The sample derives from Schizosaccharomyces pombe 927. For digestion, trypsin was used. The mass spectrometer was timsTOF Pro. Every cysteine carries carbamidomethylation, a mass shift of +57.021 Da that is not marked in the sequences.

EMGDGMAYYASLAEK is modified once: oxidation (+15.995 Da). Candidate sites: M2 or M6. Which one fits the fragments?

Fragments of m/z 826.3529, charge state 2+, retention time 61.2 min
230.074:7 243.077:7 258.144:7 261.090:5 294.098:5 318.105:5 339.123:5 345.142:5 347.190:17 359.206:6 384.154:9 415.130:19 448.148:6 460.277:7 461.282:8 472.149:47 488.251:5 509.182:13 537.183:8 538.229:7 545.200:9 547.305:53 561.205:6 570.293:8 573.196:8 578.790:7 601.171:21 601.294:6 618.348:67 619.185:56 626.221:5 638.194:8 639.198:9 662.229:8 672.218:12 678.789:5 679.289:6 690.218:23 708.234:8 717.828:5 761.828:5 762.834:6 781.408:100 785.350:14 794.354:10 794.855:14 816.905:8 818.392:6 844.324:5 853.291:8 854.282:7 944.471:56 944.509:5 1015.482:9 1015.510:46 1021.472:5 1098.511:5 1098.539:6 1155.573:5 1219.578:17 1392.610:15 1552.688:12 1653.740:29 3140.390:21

A modification at M6 accounts for b2 at 261.090 and y11 at 1219.578, whereas one at M2 does not. The modification is assigned to M6: EMGDGM[Oxidation]AYYASLAEK.

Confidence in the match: 0.99
Identified fragments: y7 at 781.408, y6 at 618.348, b6-H2O at 619.185, y8 at 944.471, y5 at 547.305, b5-H2O at 472.149, y9 at 1015.510, b7-H2O at 690.218, b4-H2O at 415.130, y3 at 347.190, y11 at 1219.578, precursor-CH4SO^2 iso1 at 794.855, precursor-CH4SO^2 at 794.354, b7 at 708.234, b6-CH4SO at 573.196, b8-H2O at 853.291, y4 at 460.277, b2-H2O at 243.077, y2-H2O at 258.144, y10-CH4SO at 1098.539, b2 at 261.090, y11-CH4SO at 1155.573, y14^2 at 761.828